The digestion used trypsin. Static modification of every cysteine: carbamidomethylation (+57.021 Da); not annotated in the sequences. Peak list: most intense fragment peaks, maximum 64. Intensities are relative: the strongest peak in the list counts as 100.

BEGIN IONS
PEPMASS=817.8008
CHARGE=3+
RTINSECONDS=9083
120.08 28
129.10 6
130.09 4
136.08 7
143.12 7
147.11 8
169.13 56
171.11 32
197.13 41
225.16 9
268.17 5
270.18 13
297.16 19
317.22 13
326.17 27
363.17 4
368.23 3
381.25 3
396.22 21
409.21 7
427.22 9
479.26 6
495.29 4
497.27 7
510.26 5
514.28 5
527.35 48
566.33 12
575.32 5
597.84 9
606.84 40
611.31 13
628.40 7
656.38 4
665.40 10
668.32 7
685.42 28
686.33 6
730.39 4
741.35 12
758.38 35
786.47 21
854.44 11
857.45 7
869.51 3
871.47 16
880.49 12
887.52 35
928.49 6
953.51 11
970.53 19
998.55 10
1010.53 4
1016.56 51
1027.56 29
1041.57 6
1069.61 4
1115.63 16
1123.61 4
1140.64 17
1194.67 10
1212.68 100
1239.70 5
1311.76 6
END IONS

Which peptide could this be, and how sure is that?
{"VAVPGQVTNFLIPVETTGTPIGLK": 0.99}

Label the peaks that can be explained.
120.08 = imm(F); 129.10 = y1-H2O; 130.09 = y1-NH3; 143.12 = a2; 147.11 = y1; 169.13 = internal VP-CO; 171.11 = b2; 197.13 = internal VP; 268.17 = internal AVP; 270.18 = b3; 317.22 = y3; 326.17 = internal PVE; 363.17 = internal TNF; 381.25 = internal PIGL; 427.22 = internal PVET; 527.35 = y5; 597.84 = y12-H2O²⁺; 606.84 = y12²⁺; 628.40 = y6; 685.42 = y7; 786.47 = y8; 869.51 = y9-H2O; 887.52 = y9; 998.55 = y10-H2O; 1016.56 = y10; 1115.63 = y11; 1194.67 = y12-H2O; 1212.68 = y12; 1239.70 = b12

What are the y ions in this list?
y1, y3, y5, y6, y7, y8, y9, y10, y11 and y12.